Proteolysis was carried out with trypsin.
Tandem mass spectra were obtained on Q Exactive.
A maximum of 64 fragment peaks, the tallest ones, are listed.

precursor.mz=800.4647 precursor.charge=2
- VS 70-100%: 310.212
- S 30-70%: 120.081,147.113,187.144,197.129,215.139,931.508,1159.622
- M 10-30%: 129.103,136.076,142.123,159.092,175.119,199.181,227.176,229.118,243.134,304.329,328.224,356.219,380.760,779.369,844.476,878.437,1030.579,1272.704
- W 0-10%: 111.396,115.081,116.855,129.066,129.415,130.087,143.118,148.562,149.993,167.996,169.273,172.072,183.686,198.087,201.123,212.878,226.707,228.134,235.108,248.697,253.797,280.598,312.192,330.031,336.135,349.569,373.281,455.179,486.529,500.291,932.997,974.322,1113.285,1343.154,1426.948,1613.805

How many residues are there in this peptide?
The peptide is 14 residues long.

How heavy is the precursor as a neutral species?
1598.915 Da = 2 × (m/z − 1.00728).

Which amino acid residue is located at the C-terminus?
Lysine, symbol K.

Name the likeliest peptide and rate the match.
LTLLEVSDLNELLK
Reliability: confident, 99%

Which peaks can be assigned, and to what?
129.10 y1-H2O+ | 130.09 y1-NH3+ | 147.11 y1+ | 187.14 a2+ | 197.13 b2-H2O+ | 199.18 LL-CO internal | 201.12 EV-CO internal | 215.14 b2+ | 227.18 LL internal | 228.13 LN internal | 229.12 EV internal | 243.13 LE internal | 310.21 b3-H2O+ | 328.22 b3+ | 356.22 LLE internal | 373.28 y3+ | 844.48 y7+ | 931.51 y8+ | 1030.58 y9+ | 1159.62 y10+ | 1272.70 y11+

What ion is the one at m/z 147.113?
What appears at m/z 147.113 is y1+, namely the last residue (K), charge 1+.

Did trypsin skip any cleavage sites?
No.

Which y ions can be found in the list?
y1, y3, y7, y8, y9, y10 and y11.